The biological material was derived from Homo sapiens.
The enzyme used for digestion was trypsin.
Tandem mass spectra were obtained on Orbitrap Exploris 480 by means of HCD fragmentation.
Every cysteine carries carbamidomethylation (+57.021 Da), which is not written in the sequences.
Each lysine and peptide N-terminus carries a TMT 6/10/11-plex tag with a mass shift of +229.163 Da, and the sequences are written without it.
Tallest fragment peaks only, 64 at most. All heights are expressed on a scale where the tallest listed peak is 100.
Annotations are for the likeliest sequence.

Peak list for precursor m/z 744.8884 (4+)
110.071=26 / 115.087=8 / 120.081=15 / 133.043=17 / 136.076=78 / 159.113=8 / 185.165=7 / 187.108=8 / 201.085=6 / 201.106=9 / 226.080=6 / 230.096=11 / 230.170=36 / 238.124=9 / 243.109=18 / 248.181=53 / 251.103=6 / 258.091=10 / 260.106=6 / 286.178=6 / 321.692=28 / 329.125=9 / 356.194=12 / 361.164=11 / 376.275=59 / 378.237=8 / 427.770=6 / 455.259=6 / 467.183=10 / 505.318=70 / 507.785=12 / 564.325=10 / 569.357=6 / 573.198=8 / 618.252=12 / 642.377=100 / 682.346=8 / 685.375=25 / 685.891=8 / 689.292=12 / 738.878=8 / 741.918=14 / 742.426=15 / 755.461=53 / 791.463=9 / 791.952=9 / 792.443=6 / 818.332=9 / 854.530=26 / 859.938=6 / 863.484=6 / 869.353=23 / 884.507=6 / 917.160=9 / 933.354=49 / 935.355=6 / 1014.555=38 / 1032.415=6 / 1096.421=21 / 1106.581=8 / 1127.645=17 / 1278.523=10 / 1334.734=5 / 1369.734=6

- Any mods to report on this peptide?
  Nope.

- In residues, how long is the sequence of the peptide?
  A total of 21 residues.

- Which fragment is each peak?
  376.28 (y1 +K), 505.32 (y2 +E), 642.38 (y3 +H), 321.69 (y3²⁺), 755.46 (y4 +L), 378.24 (y4²⁺), 854.53 (y5 +V), 427.77 (y5²⁺), 1014.56 (y6 +C), 507.79 (y6²⁺), 1127.65 (y7 +L), 564.33 (y7²⁺), 1369.73 (y9 +NQ), 685.38 (y9²⁺), 741.92 (y10²⁺ +L), 884.51 (y13²⁺ +SVV), 159.11 (internal SV-CO), 187.11 (internal SV), 201.09 (internal AE), 230.10 (internal PC-CO), 243.11 (internal NQ), 258.09 (internal PC), 260.11 (internal CV), 286.18 (internal SVV), 329.13 (internal PCA), 356.19 (internal LNQ), 455.26 (internal VLNQ), 573.20 (internal PCAED), 110.07 (Imm-H), 133.04 (Imm-C(cam)), 136.08 (Imm-Y), 230.17 (cleaved tag), 742.43 (y10²⁺ isotope)

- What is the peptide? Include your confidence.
  MPCAEDYLSVVLNQLCVLHEK (99%)